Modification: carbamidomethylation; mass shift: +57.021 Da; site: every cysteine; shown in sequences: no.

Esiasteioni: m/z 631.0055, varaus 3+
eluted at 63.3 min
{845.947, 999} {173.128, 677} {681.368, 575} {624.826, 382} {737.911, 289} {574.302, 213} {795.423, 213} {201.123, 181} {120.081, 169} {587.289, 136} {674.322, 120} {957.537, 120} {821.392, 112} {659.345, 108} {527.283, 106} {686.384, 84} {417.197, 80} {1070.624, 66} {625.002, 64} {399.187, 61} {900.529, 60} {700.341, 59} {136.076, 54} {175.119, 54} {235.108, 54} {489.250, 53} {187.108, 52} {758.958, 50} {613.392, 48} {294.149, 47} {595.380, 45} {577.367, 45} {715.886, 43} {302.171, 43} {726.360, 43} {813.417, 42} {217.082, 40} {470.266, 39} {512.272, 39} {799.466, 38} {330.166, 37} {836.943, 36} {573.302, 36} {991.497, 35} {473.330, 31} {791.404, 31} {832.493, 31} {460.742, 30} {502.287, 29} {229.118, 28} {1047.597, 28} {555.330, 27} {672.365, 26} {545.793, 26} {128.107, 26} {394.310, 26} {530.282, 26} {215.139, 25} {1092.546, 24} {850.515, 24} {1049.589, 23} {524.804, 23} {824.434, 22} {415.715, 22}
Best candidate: none found

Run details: The biological source of the sample is Caenorhabditis elegans. Conditions of this sample: treatment: BS3 cross-linking; dose: 0.5 mM BS3; extract: in-gel trypsin digest of cross-linked bands. Proteolysis was carried out with trypsin. Instrument of acquisition: Orbitrap Ascend.